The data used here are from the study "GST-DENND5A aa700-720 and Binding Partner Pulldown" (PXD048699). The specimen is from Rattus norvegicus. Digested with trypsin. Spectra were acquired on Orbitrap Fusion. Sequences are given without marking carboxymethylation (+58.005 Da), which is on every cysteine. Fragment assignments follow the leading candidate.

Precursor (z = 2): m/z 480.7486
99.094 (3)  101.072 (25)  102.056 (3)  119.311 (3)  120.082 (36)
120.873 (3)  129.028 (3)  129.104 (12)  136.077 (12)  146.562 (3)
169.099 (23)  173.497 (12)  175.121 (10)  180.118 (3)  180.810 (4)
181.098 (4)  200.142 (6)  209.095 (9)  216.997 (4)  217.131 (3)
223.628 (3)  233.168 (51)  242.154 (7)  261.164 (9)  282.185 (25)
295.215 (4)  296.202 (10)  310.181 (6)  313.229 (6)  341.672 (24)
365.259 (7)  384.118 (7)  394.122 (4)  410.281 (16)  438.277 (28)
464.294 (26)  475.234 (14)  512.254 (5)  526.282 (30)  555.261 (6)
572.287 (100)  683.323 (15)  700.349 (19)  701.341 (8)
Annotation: [(175.121, "y1"), (475.234, "y4"), (572.287, "y5"), (700.349, "y6"), (261.164, "b2"), (555.261, "y5-NH3"), (683.323, "y6-NH3"), (341.672, "y6-H2O++"), (233.168, "a2"), (242.154, "int(LQ)"), (101.072, "imm. Q"), (120.082, "imm. F")]
Proposed peptide: FLQPGS[Formyl]QR (85%); or other (15%)
PTMs: formylation on S6
Formula: C42H65N13O13
Calculated mass: 959.4825 Da
Precursor error: +0.2 ppm
Share of listed intensity explained: 52%
Residues whose order the peaks leave open: F1-L2, G5-Q7